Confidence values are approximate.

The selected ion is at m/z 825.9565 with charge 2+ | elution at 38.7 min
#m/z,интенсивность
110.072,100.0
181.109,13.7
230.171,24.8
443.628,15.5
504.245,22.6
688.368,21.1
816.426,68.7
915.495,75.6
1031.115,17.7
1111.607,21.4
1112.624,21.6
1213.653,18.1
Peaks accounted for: b2 at 504.245 | b4 at 688.368 | b5 at 816.426 | b6 at 915.495 | b8 at 1111.607 | H immonium at 110.072 | cleaved tag at 230.171
Potential peptides:
1) (tmt)-C(cam)NLAQVPVHAVIT (0.85)
Modifications: a TMT 6/10/11-plex tag on the N-terminus and carbamidomethylation on C1
Precursor error: -8.6 ppm
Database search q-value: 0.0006
From protein: Serotransferrin (tfa, B8JL43)
Species: Danio rerio
Neutral mass: 1649.898 Da
Specificity: one end was not made by the enzyme
Stretches of unproven order: C1-N2, L3-A4, P7-V8, H9-T13

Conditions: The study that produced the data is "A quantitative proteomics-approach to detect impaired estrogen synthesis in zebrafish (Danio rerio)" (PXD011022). The sample was prepared from Danio rerio. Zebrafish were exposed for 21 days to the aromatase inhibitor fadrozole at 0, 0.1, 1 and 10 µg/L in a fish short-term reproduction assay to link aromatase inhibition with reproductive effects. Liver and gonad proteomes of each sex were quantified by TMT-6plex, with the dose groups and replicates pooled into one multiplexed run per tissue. Recorded for this sample: material: liver; time: 21 days exposure. Protease: trypsin. The mass spectrometer was Q Exactive.